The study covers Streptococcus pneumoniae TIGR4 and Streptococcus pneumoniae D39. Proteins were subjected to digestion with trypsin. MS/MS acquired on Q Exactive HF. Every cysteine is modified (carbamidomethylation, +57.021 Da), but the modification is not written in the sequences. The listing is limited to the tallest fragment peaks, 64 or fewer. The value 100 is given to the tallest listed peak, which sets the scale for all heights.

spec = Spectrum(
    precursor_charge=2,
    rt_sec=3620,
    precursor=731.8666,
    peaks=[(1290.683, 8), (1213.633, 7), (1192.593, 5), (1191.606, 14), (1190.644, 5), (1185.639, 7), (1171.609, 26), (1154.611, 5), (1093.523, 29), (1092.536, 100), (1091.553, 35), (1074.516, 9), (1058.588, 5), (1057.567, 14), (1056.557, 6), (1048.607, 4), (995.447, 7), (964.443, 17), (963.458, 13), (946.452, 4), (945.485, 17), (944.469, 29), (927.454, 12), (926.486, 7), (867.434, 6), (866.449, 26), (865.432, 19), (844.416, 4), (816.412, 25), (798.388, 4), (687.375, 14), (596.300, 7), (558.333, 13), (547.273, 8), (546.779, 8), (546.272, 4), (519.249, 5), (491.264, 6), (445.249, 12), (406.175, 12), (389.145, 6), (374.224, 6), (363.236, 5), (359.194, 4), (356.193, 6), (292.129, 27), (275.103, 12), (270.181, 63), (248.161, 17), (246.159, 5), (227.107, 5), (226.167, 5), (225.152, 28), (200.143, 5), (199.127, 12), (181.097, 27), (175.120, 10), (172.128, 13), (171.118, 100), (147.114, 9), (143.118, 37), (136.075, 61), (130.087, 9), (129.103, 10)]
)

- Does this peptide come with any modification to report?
  No, none.

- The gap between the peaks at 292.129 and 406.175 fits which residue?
  Gap of 114.046 observed, consistent with residue mass 114.043 for asparagine (N).

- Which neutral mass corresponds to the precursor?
  It is 1461.719 Da, since (m/z − 1.00728) × 2 gives that value.

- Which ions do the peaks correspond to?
  175.120: y(1), 246.159: y(2), 445.249: y(4), 558.333: y(5), 687.375: y(6), 816.412: y(7), 944.469: y(8), 1057.567: y(9), 1171.609: y(10), 292.129: b(2), 406.175: b(3), 519.249: b(4), 926.486: y(8)-H2O, 927.454: y(8)-NH3, 275.103: b(2)-NH3, 389.145: b(3)-NH3, 356.193: QNL internal, 136.075: immonium Y

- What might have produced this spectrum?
  1) YQNLQEELAQAR (secure)

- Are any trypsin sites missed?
  Zero missed sites.

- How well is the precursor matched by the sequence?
  The error is -1.7 ppm relative to the theoretical m/z of 731.8679.

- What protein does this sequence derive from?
  Chromosome partition protein Smc (smc, A0A0H2UQ93, Streptococcus pneumoniae), residues 801 to 812.